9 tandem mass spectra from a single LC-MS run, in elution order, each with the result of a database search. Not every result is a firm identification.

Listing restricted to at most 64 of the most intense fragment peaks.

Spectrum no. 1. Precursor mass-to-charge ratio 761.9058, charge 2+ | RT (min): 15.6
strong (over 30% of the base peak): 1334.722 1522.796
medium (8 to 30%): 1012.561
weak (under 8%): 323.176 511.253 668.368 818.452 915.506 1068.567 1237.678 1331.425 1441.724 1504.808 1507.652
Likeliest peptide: STPPQPPPPPAPPSR
How sure: 90%
Matched peaks:
* 511.253 = b5
* 818.452 = y8
* 915.506 = y9
* 1012.561 = y10
* 1237.678 = y12
* 1334.722 = y13
* 1522.796 = parent

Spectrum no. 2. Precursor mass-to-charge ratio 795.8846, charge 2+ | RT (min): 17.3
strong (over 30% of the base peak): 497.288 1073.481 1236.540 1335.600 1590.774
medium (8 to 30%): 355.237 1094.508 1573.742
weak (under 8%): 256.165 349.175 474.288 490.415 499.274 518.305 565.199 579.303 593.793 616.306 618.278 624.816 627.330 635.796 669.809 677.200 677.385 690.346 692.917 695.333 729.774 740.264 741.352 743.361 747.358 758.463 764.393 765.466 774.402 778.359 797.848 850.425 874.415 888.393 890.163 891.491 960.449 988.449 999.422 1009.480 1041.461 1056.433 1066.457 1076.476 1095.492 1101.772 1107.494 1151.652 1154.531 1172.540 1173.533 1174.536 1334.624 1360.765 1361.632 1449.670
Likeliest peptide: AALVYGQM[+15.9949]N[+0.9840]EPPGAR
How sure: 85%
Matched peaks:
* 256.165 = b3
* 355.237 = b4
* 497.288 = y5
* 518.305 = b5
* 741.352 = y7
* 850.425 = b8
* 888.393 = y8
* 999.422 = y9-NH3
* 1009.480 = y10-CH4SO
* 1056.433 = y10-NH3
* 1073.481 = y10
* 1076.476 = b10-H2O
* 1094.508 = b10
* 1172.540 = y11-CH4SO
* 1173.533 = b11-H2O
* 1174.536 = b11-NH3
* 1236.540 = y11
* 1335.600 = y12
* 1590.774 = parent

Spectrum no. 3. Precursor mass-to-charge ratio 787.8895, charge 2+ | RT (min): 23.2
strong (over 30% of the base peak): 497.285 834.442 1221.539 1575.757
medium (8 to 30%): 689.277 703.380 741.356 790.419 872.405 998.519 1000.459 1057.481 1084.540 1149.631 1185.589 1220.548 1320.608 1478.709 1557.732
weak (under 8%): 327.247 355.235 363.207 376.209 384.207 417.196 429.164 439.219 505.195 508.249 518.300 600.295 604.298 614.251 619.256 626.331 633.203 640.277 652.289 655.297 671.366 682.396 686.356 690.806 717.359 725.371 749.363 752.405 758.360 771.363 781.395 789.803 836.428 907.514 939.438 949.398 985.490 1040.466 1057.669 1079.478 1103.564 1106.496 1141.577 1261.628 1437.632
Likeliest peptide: AALVYGQMN[+0.9840]EPPGAR
How sure: 99%
Matched peaks:
* 355.235 = b4
* 497.285 = y5
* 518.300 = b5
* 626.331 = y6
* 686.356 = b7-NH3
* 703.380 = b7
* 741.356 = y7
* 872.405 = y8
* 1000.459 = y9
* 1040.466 = y10-NH3
* 1057.481 = y10
* 1220.548 = y11

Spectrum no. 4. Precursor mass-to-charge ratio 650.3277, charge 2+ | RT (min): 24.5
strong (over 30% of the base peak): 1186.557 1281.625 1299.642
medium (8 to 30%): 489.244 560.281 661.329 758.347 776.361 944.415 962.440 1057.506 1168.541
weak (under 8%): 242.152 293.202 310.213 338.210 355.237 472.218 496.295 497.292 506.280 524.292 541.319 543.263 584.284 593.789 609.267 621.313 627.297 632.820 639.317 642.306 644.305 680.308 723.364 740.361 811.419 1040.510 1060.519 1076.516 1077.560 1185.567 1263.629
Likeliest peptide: LQ[-17.0265]IWDTAGQER
How sure: 55%
Not ruled out: IQ[-17.0265]IWDTAGQER (confidence 5%)
Mass alone cannot separate the I and L versions.
Matched peaks (best match):
* 310.213 = a3
* 338.210 = b3
* 472.218 = y4-NH3
* 489.244 = y4
* 496.295 = a4
* 506.280 = b4-H2O
* 524.292 = b4
* 543.263 = y5-NH3
* 560.281 = y5
* 593.789 = y10^2
* 621.313 = b5-H2O
* 639.317 = b5
* 644.305 = y6-NH3
* 661.329 = y6
* 740.361 = b6
* 758.347 = y7-H2O
* 776.361 = y7
* 811.419 = b7
* 944.415 = y8-H2O
* 962.440 = y8
* 1057.506 = y9-H2O
* 1168.541 = y10-H2O
* 1186.557 = y10
* 1299.642 = parent

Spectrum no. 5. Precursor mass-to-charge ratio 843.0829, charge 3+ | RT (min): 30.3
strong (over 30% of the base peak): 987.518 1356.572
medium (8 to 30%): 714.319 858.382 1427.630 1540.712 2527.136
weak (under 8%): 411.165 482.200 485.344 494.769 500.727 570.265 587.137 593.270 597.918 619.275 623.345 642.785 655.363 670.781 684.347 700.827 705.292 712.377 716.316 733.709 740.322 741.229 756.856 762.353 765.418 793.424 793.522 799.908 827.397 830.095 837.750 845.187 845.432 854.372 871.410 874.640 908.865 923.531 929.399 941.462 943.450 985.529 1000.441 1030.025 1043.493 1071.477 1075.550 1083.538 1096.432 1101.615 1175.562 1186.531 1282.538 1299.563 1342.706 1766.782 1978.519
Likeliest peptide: PYPNDEAAAAANNGAIPPDLSLM[+15.9949]AK
How sure: 85%
Matched peaks:
* 623.345 = PPDLSL internal
* 793.424 = y7
* 799.908 = y16^2
* 929.399 = b9
* 987.518 = y9
* 1000.441 = b10
* 1071.477 = b11
* 1282.538 = b13-NH3
* 1299.563 = b13
* 1342.706 = y13
* 1356.572 = b14
* 1427.630 = b15
* 1540.712 = b16

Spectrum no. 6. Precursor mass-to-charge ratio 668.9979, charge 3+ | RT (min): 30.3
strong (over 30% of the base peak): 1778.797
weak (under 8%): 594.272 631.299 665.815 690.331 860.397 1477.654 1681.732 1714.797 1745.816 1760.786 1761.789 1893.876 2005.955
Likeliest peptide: IIPGFM[+15.9949]IQGGDFTQHN[+0.9840]GR
How sure: 60%
Not ruled out: IIPGFM[+15.9949]IQGGDFTQ[+0.9840]HNGR (confidence 15%)
These differ only in where the modification sits.
Matched peaks (best match):
* 631.299 = y17^3
* 665.815 = y12^2
* 690.331 = PGFM[+15.9949]IQ internal
* 860.397 = y7
* 1477.654 = y13
* 1681.732 = y15
* 1714.797 = y16-CH4SO
* 1760.786 = y16-H2O
* 1761.789 = y16-NH3
* 1778.797 = y16

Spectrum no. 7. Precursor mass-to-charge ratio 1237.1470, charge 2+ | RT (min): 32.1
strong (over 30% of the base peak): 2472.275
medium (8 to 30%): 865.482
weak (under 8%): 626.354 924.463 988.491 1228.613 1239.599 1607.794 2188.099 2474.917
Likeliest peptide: NVAVIEPAAPPVAPSVEEDSPDLR isolated at M+1
How sure: 60%
Matched peaks:
* 626.354 = b6
* 865.482 = b9
* 988.491 = y19^2
* 1607.794 = y15
* 2188.099 = y21
* 2472.275 = parent

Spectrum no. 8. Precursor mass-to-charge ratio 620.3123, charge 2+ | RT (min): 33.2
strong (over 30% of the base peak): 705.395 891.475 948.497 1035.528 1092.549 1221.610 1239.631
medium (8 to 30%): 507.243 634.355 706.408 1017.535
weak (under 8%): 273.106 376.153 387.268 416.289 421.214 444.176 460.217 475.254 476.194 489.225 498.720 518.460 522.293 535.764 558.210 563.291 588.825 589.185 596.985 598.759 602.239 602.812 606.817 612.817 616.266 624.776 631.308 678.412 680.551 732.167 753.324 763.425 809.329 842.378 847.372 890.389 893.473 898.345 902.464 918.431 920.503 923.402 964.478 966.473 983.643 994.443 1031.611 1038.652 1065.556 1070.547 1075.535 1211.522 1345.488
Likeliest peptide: FGSGWAW[+31.9898]LGVK
How sure: 90%
Matched peaks:
* 416.289 = y4
* 460.217 = AW[+31.9898]LG internal
* 476.194 = WAW[+31.9898] internal
* 634.355 = y5
* 705.395 = y6
* 891.475 = y7
* 948.497 = y8
* 994.443 = b9
* 1035.528 = y9
* 1092.549 = y10

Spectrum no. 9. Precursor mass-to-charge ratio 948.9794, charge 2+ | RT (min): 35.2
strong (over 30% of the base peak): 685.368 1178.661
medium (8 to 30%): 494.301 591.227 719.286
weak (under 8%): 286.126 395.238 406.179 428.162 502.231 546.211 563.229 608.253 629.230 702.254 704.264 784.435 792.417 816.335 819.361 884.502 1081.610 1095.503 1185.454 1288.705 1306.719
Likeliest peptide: C[+39.9949]GINYQPPTVVPGGDLAR
How sure: 40%
Matched peaks:
* 286.126 = a3
* 428.162 = b4
* 494.301 = PPTVV internal
* 563.229 = a5
* 591.227 = b5
* 685.368 = y7
* 702.254 = b6-NH3
* 719.286 = b6
* 784.435 = y8
* 792.417 = y15^2
* 816.335 = b7
* 1081.610 = y11
* 1095.503 = b10-H2O
* 1178.661 = y12
* 1288.705 = y13-H2O
* 1306.719 = y13

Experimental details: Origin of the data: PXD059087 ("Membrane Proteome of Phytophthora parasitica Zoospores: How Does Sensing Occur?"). Sample organism: Phytophthora nicotianae. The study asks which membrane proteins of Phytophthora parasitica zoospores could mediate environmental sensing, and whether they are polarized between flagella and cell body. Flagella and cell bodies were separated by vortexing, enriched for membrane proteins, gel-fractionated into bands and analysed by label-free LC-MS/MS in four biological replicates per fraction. Conditions of this sample: material: zoospore flagella membrane fraction; time: zoospore stage; medium: V8 liquid medium, then 2% water agar for 7 days, zoospores released in water; extract: membrane-enriched (Mem-PER), SDS-PAGE gel band in-gel tryptic digest. Enzymatic digestion was performed using trypsin. Recorded on timsTOF Pro.